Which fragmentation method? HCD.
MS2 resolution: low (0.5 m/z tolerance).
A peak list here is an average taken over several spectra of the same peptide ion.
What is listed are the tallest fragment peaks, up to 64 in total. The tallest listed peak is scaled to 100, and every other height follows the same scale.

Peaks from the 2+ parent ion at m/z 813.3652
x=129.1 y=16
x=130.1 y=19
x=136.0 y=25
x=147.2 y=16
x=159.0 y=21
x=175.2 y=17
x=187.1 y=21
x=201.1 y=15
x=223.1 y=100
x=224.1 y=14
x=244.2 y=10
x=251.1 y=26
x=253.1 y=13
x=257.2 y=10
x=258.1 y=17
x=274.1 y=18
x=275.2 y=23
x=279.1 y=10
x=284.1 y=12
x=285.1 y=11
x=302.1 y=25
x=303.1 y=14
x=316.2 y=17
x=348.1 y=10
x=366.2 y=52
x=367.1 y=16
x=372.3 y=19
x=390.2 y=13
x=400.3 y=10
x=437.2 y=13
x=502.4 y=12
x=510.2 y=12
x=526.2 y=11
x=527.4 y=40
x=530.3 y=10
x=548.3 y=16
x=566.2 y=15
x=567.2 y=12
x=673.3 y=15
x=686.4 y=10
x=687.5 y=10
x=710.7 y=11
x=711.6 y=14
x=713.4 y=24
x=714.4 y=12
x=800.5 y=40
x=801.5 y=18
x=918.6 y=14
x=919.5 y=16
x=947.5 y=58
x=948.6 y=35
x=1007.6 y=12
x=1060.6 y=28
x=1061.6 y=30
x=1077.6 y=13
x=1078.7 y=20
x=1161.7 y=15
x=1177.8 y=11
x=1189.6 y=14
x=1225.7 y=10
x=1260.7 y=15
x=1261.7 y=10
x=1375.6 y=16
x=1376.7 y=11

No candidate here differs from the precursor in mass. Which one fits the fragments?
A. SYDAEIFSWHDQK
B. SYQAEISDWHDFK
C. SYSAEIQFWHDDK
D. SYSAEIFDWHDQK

Select A (SYDAEIFSWHDQK).

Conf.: 99%
What each peak is: 223.1 [a2], 947.5 [y7], 366.2 [b3], 527.4 [y4], 800.5 [y6], 948.6 [y7 isotope], 1060.6 [y8], 251.1 [b2], 136.0 [imm Y], 713.4 [y5], 275.2 [y2], 372.3 [y3-H2O], 801.5 [y6 isotope], 548.3 [b5-H2O], 367.1 [b3 isotope], 147.2 [y1], 1375.6 [y11], 566.2 [b5], 1260.7 [y10], 1189.6 [y9], 437.2 [b4], 390.2 [y3], 714.4 [y5 isotope], 1376.7 [y11 isotope], 1261.7 [y10 isotope], 257.2 [y2-H2O]